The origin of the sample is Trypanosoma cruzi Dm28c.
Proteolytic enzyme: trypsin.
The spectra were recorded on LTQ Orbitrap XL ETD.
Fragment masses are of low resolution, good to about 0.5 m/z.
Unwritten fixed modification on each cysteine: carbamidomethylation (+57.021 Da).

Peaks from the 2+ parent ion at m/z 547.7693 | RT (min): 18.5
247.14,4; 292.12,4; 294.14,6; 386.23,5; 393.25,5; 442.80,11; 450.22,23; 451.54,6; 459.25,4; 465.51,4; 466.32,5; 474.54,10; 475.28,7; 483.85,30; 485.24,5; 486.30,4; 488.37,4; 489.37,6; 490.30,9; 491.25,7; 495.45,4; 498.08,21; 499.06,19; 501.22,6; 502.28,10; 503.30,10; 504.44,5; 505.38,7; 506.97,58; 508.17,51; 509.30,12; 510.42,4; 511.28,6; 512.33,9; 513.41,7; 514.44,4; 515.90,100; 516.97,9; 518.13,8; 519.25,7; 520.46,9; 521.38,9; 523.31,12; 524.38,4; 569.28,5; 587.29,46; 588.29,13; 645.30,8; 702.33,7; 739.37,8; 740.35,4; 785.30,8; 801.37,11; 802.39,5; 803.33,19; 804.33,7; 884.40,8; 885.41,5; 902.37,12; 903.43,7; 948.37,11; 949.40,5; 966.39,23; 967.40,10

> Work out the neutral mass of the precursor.
1093.524 Da. Working: subtract the proton mass 1.00728 from the m/z, then multiply by 2.

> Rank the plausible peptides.
- KYTDHGVM(ox)K [confident]

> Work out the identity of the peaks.
294.14  y2
450.22  y4
587.29  y5
803.33  y7
966.39  y8
483.85  y8++
292.12  b2
645.30  b5
801.37  b7
948.37  b8
569.28  y5-H2O
785.30  y7-H2O
588.29  y5 13C
802.39  b7 13C
804.33  y7 13C
967.40  y8 13C

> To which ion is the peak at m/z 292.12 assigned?
At m/z 292.12: b2, corresponding to the first 2 residues (KY), charge 1+.